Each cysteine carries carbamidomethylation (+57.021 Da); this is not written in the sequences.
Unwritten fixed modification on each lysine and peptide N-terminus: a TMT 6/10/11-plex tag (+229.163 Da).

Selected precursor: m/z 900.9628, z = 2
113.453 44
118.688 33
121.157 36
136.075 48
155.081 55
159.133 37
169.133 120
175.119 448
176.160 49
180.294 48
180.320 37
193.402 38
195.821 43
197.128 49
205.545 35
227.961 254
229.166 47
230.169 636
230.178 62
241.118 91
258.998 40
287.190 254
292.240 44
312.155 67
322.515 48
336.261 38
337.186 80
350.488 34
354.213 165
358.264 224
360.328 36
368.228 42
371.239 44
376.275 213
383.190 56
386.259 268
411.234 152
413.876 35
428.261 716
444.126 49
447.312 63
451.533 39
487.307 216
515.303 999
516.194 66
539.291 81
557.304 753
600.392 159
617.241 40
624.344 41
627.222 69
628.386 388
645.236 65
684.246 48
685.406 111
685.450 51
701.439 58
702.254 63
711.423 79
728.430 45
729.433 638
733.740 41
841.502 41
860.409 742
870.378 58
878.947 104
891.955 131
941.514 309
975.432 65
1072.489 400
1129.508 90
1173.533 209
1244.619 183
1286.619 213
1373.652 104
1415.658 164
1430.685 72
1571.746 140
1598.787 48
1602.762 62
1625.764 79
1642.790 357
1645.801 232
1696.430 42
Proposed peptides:
* GVEITPDTSDEGPVR: very strong
Modifications: only the fixed ones
Molecular formula: C73[13C]4H126N19[15N]O29
Precursor error: +0.4 ppm
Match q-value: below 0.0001
Organism: Drosophila melanogaster
Neutral mass: 1799.911 Da
Order not shown by the fragments: T8-D10, P13-V14
Fragment assignments: internal GP 155.081; internal PV-CO 169.133; y1 175.119; internal PV 197.128; whole tag 230.169; b1 287.190; y3-NH3 354.213; a2 358.264; y3 371.239; internal EGPV 383.190; b2 386.259; y4-NH3 411.234; y4 428.261; a3 487.307; b3 515.303; internal PDTSD 516.194; y5-H2O 539.291; y5 557.304; a4 600.392; b4 628.386; internal PDTSDE 645.236; a5 701.439; b5-H2O 711.423; b5 729.433; y8 860.409; parent-H2O²⁺ 891.955; b7 941.514; y9 975.432; y10 1072.489; y11 1173.533; b10 1244.619; y12 1286.619; b11 1373.652; y13 1415.658; b12 1430.685

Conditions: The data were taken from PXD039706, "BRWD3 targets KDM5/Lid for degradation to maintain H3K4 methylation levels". Sample: Drosophila melanogaster. The sample: material: embryos; time: 18-24 h after egg laying; extract: anti-HA immunoprecipitation; mixed conditions: BRWD3-HA IP and Oregon-R control IP, 3 replicates each. Protease used: trypsin. Instrument: Orbitrap Fusion; fragmentation: HCD.